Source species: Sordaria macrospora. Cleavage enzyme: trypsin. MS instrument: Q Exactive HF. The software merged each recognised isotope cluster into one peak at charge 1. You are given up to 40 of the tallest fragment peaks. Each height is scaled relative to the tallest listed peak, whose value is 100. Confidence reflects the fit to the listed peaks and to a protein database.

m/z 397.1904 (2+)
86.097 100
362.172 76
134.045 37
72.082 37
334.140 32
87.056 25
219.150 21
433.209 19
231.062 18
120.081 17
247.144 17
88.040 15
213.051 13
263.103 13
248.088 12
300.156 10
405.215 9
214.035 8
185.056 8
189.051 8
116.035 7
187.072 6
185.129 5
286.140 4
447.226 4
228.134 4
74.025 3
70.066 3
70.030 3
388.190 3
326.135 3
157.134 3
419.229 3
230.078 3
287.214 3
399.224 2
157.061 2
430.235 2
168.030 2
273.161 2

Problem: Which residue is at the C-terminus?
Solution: Aspartate, symbol D.

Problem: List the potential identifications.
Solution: VFDALND (95%)

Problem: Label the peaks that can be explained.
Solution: 72.082 = V immonium; 86.097 = L/I immonium; 87.056 = N immonium; 88.040 = D immonium; 116.035 = y1-H2O+; 120.081 = F immonium; 134.045 = y1+; 157.134 = int. AL-CO; 185.129 = int. AL; 187.072 = int. DA; 219.150 = a2+; 228.134 = int. LN; 230.078 = y2-H2O+; 231.062 = y2-NH3+; 247.144 = b2+; 248.088 = y2+; 263.103 = int. FD; 300.156 = int. DAL; 334.140 = int. FDA; 362.172 = b3+; 405.215 = a4+; 433.209 = b4+; 447.226 = int. FDAL

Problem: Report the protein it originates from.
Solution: Pyruvate carboxylase (SMACR_05967, A0A8S8ZUM7), residues 649 to 655.